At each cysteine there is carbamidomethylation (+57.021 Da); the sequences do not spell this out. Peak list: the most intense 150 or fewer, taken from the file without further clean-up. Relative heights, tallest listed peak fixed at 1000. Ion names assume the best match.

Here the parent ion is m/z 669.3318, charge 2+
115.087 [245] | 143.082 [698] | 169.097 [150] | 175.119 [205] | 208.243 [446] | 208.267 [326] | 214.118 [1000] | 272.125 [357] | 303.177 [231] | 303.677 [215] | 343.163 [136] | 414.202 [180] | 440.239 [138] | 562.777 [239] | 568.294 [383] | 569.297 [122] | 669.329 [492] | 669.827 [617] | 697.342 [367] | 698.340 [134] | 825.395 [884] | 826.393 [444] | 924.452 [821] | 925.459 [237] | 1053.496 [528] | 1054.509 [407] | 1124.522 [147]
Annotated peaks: y1 +R at 175.119 | y2 +Q at 303.177 | y3 +H at 440.239 | y4 +Q at 568.294 | y5 +E at 697.342 | y6 +Q at 825.395 | y7 +V at 924.452 | y8 +E at 1053.496 | y9 +A at 1124.522 | y9++ at 562.777 | b2 +AA at 143.082 | b3 +A at 214.118 | b5 +AE at 414.202 | a2 at 115.087 | parent++ at 669.329 | int AAE at 272.125 | int AAAE at 343.163 | y4 isotope at 569.297 | parent++ isotope at 669.827 | y5 isotope at 698.340 | y6 isotope at 826.393 | y7 isotope at 925.459 | y8 isotope at 1054.509
Suggested sequence: AAAAEVQEQHQR
Confidence: high
Backbone bonds with an ion: 10 of 11; From protein: Oligoribonuclease (RAM_36335, A0A9R0P3T5); Position in protein: 180-191; Observed mass: 1336.649 Da; Residues whose order the peaks leave open: none

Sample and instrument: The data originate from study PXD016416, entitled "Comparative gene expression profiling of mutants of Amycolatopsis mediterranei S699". Sampled organism(s): Amycolatopsis mediterranei S699. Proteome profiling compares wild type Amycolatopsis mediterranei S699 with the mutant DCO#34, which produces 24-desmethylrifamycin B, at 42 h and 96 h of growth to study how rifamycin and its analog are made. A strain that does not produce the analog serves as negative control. Sample conditions: material: cells. The proteins underwent trypsin digestion. For these measurements the instrument was Q Exactive.